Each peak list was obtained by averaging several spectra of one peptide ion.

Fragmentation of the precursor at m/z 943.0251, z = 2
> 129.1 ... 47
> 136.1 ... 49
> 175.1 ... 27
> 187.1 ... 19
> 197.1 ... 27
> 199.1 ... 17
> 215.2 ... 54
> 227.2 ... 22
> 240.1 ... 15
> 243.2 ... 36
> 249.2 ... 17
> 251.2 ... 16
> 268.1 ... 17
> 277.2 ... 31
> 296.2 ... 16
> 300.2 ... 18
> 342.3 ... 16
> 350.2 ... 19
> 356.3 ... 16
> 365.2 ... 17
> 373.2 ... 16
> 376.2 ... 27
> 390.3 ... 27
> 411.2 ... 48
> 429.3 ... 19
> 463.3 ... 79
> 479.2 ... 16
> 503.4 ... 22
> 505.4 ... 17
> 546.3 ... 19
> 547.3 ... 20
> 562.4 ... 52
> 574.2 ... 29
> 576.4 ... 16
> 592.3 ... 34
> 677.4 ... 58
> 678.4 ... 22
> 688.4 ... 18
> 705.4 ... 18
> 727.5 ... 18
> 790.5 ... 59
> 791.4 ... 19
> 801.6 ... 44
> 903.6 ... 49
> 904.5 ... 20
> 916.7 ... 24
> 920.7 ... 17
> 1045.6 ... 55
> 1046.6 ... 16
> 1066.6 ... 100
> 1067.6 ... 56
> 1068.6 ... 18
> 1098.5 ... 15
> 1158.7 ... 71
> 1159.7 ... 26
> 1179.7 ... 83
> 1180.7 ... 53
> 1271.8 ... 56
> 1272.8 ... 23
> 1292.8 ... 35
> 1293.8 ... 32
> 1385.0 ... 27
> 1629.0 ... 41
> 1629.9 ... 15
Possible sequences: {"KQDELLLEDIWTLLR": "99%"}
Order not shown by the fragments: K1-Q2, D3-E4, W11-L14
Fragment matches: 1066.6 -> b_9-H2O+, 1179.7 -> b_10-H2O+, 1158.7 -> y_9+, 1271.8 -> y_10+, 1067.6 -> b_9-H2O+ isotope, 1045.6 -> y_8+, 1180.7 -> b_10-H2O+ isotope, 801.6 -> y_6+, 1629.0 -> y_13+, 175.1 -> y_1+, 1385.0 -> y_11+, 1159.7 -> y_9+ isotope, 916.7 -> y_7+, 1272.8 -> y_10+ isotope, 727.5 -> b_6+, 688.4 -> y_5+, 1046.6 -> y_8+ isotope, 240.1 -> b_2-NH3+, 1629.9 -> y_13+ isotope

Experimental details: The sample was obtained from Zea mays. How were the ions fragmented? By HCD. Low-resolution MS/MS; allow 0.5 m/z on fragment masses.